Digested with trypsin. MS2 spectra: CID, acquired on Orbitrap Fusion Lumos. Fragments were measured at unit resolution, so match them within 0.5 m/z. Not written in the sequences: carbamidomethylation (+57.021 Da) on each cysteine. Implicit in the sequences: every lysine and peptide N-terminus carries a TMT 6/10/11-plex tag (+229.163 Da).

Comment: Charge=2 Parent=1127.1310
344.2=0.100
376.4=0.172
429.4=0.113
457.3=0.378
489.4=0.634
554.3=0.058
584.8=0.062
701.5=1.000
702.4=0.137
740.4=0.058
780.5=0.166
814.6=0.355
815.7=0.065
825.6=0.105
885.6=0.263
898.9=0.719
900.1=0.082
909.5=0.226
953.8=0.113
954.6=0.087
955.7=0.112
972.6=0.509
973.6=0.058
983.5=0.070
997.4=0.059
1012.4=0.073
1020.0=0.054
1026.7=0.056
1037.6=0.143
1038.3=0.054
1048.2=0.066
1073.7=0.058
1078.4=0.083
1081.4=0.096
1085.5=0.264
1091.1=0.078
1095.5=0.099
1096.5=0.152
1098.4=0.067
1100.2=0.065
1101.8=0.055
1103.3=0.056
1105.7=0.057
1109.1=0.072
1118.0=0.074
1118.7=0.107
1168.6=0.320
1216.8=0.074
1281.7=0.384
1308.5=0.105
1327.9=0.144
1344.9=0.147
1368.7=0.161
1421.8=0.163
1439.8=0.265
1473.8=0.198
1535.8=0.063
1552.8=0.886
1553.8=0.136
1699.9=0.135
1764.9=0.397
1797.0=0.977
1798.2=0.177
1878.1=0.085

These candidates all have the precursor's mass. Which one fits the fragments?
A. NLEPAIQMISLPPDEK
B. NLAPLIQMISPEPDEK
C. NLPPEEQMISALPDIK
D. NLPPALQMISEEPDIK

Which one? C, NLPPEEQMISALPDIK.

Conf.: 99%
Marked peaks: 344.2 [b1]; 376.4 [y1]; 429.4 [a2]; 457.3 [b2]; 489.4 [y2]; 554.3 [b3]; 701.5 [y4]; 702.4 [y4 M+1]; 780.5 [b5]; 814.6 [y5]; 815.7 [y5 M+1]; 885.6 [y6]; 898.9 [y14 2+]; 909.5 [b6]; 955.7 [y15 2+ or y7-NH3]; 972.6 [y7]; 973.6 [y7 M+1]; 1037.6 [b7]; 1168.6 [b8]; 1216.8 [y9]; 1281.7 [b9]; 1344.9 [y10]; 1368.7 [b10]; 1421.8 [b11-H2O]; 1439.8 [b11]; 1473.8 [y11]; 1535.8 [b12-NH3]; 1552.8 [b12]; 1553.8 [b12 M+1]; 1699.9 [y13]; 1764.9 [b14]; 1797.0 [y14]; 1798.2 [y14 M+1]; 1878.1 [b15]